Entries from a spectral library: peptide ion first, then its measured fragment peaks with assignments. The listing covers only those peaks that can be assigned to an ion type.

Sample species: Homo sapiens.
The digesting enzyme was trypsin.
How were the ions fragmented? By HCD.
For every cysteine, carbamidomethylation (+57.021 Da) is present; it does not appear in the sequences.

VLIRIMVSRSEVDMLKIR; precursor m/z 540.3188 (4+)
mz 175.119, intensity 170, ion y1
mz 185.165, intensity 146, ion a2
mz 200.142, intensity 68, ion y3-NH3^2
mz 213.160, intensity 66, ion b2
mz 265.195, intensity 75, ion y4^2
mz 288.203, intensity 163, ion y2
mz 330.715, intensity 219, ion y5^2
mz 416.298, intensity 472, ion y3
mz 529.382, intensity 256, ion y4
mz 536.068, intensity 67, ion p-NH3^4
mz 642.878, intensity 171, ion b11^2
mz 649.373, intensity 489, ion y16^3
mz 660.428, intensity 79, ion y5
mz 667.363, intensity 41, ion y11^2
mz 687.068, intensity 561, ion y17^3
mz 692.406, intensity 38, ion b12^2
mz 749.925, intensity 1000, ion b13^2
mz 775.445, intensity 52, ion y6
mz 815.443, intensity 272, ion b14^2
mz 871.987, intensity 86, ion b15^2
Reliability: confident, 99%

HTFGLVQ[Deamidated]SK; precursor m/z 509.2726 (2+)
mz 110.072, intensity 1000, ion immonium H
mz 129.102, intensity 310, ion y1-H2O
mz 130.086, intensity 48, ion y1-NH3
mz 147.113, intensity 198, ion y1
mz 216.134, intensity 205, ion y2-H2O
mz 234.145, intensity 991, ion y2
mz 239.114, intensity 503, ion b2
mz 318.181, intensity 51, ion FGL internal
mz 345.178, intensity 80, ion y3-H2O
mz 363.188, intensity 76, ion y3
mz 500.270, intensity 312, ion p-H2O^2
mz 632.368, intensity 59, ion y6
mz 637.349, intensity 81, ion b6-H2O
mz 766.390, intensity 326, ion b7-H2O
mz 779.434, intensity 457, ion y7
mz 784.402, intensity 235, ion b7
mz 880.475, intensity 356, ion y8
Reliability: confident, 99%